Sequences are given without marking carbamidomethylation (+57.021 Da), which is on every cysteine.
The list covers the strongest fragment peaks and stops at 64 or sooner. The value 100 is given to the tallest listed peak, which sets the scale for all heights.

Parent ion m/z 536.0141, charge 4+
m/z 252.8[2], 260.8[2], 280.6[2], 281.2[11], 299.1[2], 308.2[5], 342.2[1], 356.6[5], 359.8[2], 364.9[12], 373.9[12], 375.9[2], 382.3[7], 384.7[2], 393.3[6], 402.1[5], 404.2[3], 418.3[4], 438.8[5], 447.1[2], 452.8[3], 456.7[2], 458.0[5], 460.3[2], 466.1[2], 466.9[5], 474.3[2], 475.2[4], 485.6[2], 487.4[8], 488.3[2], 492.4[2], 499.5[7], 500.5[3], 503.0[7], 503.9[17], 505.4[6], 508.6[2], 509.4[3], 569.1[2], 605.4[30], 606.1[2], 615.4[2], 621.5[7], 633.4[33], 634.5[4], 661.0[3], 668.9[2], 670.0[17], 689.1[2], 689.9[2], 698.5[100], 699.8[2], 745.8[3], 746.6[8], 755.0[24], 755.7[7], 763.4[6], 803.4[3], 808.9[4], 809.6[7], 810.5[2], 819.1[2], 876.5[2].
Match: RGFGSQLGEFWLGNDHIHA (prob. 0.90)
Theoretical neutral mass: 2140.0239 Da; Intensity explained: 61%; Precursor neutral mass: 2140.027 Da; Cleavage: one end was not made by the enzyme; Stretches of unproven order: R1-G4, F10-W11, G13-A19
Matched peaks: 364.9 b7-H2O²⁺; 373.9 b7²⁺; 418.3 b4; 466.9 b9²⁺; 503.9 y13³⁺; 505.4 b5; 605.4 y10²⁺ or a6; 615.4 b6-H2O; 633.4 b6 or b11²⁺; 670.0 y11²⁺; 698.5 y12²⁺; 755.0 y13²⁺; 763.4 y7; 803.4 b8; 876.5 y8

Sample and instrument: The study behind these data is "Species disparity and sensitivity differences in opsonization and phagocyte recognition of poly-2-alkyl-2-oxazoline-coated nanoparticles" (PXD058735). Enzymatic digestion was performed using trypsin. MS/MS on LTQ Orbitrap, fragmentation by CID. The fragment scans are low resolution (about ±0.5 m/z).